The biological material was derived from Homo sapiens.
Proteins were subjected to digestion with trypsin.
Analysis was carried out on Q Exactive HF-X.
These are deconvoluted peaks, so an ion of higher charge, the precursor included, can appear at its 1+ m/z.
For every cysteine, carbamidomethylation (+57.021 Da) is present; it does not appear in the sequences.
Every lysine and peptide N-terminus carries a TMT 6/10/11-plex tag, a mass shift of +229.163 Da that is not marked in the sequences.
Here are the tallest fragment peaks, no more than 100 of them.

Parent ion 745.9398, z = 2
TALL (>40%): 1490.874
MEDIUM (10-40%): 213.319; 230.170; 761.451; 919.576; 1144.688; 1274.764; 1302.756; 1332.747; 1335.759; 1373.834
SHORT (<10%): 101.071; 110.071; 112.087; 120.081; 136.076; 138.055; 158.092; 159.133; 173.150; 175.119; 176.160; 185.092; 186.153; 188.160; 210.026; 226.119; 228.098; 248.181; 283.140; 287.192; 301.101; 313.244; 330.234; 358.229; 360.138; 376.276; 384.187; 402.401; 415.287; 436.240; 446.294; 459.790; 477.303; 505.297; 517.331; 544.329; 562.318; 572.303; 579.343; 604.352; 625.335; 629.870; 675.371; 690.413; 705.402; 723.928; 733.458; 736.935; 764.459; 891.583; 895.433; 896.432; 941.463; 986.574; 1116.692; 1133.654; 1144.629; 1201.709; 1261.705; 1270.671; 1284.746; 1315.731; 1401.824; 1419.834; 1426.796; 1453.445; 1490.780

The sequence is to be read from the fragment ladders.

Since the precursor at m/z 745.9398 has charge 2+, its neutral mass is 1489.865 Da.

y-ion series, C-terminus onward, starting at 19.018 (water plus a proton):
y? 572.303: +553.285 = an unassigned stretch
y? 986.574: +414.271 = a gap that fits G + K(+229.16) (order open)
y? 1133.654: +147.080 = F
Delta (MH+ - last y): 357.22 = a gap that fits Q, or A + G, after taking off the terminal +229.16 (order open)

Start at 1.007 (a proton) and follow the b series from the N-terminus:
b1 287.192: +286.185 = G with the terminal +229.16
b2 358.229: +71.037 = A
b3 505.297: +147.068 = F
b4 562.318: +57.021 = G
b5 919.576: +357.258 = K(+229.16)
b7 1144.688: +225.112 = a gap that fits P + Q (order open)
b8 1201.709: +57.021 = G
b9 1302.756: +101.047 = T
b10 1401.824: +99.068 = V
Last b -> MH+ - H2O (whole peptide): 71.04 = A

Partial sequence: GAFGK[gap 225.112]GTVA.

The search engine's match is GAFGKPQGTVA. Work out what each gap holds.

Gap 225.112 -> PQ (225.111)
Whole peptide: calculated 1489.866 Da, measured 1489.865.

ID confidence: 0.99
Peak assignments: 1490.87 [prec], 230.17 [tag ion], 1302.76 [b9], 1274.76 [a9], 919.58 [b5], 1144.69 [b7], 1373.83 [a10], 1201.71 [b8], 358.23 [b2], 1401.82 [b10], 1284.75 [b9-H2O], 572.30 [y6], 1116.69 [a7], 505.30 [b3], 287.19 [b1], 330.23 [a2], 986.57 [y8], 384.19 [internal-PQGT], 562.32 [b4], 477.30 [a3], 1133.65 [y9], 736.94 [prec-H2O^2], 283.14 [internal-PQG], 891.58 [a5], 120.08 [F immonium], 101.07 [Q immonium]